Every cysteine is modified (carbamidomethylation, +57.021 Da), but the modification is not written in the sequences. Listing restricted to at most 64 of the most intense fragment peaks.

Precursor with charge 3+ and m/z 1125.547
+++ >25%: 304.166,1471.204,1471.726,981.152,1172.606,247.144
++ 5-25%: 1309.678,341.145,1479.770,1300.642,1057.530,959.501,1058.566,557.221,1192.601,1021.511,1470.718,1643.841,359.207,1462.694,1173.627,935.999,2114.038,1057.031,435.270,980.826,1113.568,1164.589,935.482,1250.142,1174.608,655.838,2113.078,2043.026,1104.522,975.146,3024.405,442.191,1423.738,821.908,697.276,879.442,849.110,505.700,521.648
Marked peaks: 435.270 (y3), 959.501 (y7), 1058.566 (y8), 1172.606 (y9), 1309.678 (y10), 1479.770 (y12), 821.908 (y13++), 935.482 (y15++), 1021.511 (y17++), 2113.078 (y18), 1057.031 (y18++), 1113.568 (y19++), 1192.601 (y21++), 1250.142 (y22++), 1300.642 (y23++), 1470.718 (y26++), 247.144 (b2), 304.166 (b3), 341.145 (internal PNE), 442.191 (internal PNET), 557.221 (internal PNETD), 1057.530 (y18++ M+1)
Ranking:
#1 FVGMPNETDGTLAGDLNYGLHNVFFTELFR 99%
PTMs: none | Elemental formula: C154H224N38O46S | Monoisotopic mass: 3373.6078 Da | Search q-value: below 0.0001 | Residues the ladder does not order: F1-V2, P5-E7, G10-T11, G14-D15, L16-N17, G19-L20, F24-E27, L28-R30

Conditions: The digest was prepared with trypsin. The technique used to fragment the peptides was HCD.